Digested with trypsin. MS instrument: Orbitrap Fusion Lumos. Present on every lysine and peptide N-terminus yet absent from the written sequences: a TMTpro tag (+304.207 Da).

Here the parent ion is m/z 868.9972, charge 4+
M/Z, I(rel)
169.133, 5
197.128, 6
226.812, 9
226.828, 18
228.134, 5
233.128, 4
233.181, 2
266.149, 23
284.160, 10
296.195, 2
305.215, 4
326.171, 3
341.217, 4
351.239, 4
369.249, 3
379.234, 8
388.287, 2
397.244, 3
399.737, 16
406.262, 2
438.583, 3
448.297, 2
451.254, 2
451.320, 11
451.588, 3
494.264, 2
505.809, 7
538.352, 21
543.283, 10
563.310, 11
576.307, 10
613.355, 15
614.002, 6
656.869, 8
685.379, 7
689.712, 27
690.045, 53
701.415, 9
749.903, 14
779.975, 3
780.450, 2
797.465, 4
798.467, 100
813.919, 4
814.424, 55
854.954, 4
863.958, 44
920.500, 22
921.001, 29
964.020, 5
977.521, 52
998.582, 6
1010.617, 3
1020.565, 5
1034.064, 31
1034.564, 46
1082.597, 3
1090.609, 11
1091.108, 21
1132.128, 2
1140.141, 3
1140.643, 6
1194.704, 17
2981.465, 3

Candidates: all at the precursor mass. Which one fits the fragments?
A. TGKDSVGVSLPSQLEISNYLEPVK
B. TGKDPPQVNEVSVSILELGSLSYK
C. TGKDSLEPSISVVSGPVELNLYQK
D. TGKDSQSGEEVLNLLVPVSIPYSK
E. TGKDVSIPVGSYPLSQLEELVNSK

D, namely TGKDSQSGEEVLNLLVPVSIPYSK.

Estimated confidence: 99%
Fragment matches: internal-VP-CO (169.133), internal-VP (197.128), internal-LN (228.134), internal-PVS-H2O (266.149), internal-PVS (284.160), internal-VPV (296.195), intact tag (305.215), internal-LNL (341.217), internal-PVSI (397.244), y4++ (399.737), b1 (406.262), b3++ (448.297), y1 (451.320), b4++ (505.809), y2 (538.352), b6++ (613.355), b7++ (656.869), b8++ (685.379), y3 (701.415), b9++ (749.903), y4-H2O (780.450), y4 (798.467), b10++ (814.424), b11-H2O++ (854.954), b11++ (863.958), b12++ (920.500), b12++ 13C (921.001), b13++ (977.521), y6 (998.582), b4 (1010.617), b14++ (1034.064), b14++ 13C (1034.564), b15++ (1090.609), b15++ 13C (1091.108), b16++ (1140.141), b16++ 13C (1140.643), y8 (1194.704)